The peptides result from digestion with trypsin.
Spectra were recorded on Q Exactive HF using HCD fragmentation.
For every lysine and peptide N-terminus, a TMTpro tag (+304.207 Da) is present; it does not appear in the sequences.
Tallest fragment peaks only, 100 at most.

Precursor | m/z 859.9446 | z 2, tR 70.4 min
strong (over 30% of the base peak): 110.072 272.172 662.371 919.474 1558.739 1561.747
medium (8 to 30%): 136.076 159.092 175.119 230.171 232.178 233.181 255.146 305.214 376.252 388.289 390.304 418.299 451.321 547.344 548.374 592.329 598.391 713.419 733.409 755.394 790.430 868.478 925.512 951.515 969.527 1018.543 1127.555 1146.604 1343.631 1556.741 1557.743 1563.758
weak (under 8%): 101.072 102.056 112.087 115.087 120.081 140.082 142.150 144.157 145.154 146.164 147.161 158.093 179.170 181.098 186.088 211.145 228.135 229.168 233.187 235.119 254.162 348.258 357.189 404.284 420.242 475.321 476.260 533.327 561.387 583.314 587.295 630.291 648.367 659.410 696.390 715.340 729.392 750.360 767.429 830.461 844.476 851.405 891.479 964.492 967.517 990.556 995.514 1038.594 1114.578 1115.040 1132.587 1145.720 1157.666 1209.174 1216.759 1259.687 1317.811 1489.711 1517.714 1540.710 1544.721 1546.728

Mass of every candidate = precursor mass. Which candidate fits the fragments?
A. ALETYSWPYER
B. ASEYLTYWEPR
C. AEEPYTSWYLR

Choose B, ASEYLTYWEPR. Count of matched b and y ions: 5 for A, 14 for B and 4 for C.

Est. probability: 99%
Annotated peaks: 102.056 = immonium E; 112.087 = immonium R-NH3; 136.076 = immonium Y; 158.093 = y(1)-NH3; 159.092 = immonium W; 175.119 = y(1); 254.162 = y(2)-H2O; 255.146 = y(2)-NH3; 272.172 = y(2); 305.214 = intact tag; 348.258 = a(1); 376.252 = b(1); 587.295 = y(4); 592.329 = b(3); 750.360 = y(5); 755.394 = b(4); 851.405 = y(6); 868.478 = b(5); 951.515 = b(6)-H2O; 964.492 = y(7); 969.527 = b(6); 1114.578 = b(7)-H2O; 1127.555 = y(8); 1132.587 = b(7); 1343.631 = y(10)
Likely also present: LEDAGEVQLTAKDFK (3+), giving 451.321 = y(1); 547.344 = b(2); 598.391 = y(2); 662.371 = b(3); 713.419 = y(3); 733.409 = b(4); 790.430 = b(5); 919.474 = b(6); 1018.543 = b(7); 1145.720 = y(4); 1146.604 = b(8); 1216.759 = y(5); 1259.687 = b(9); 1317.811 = y(6)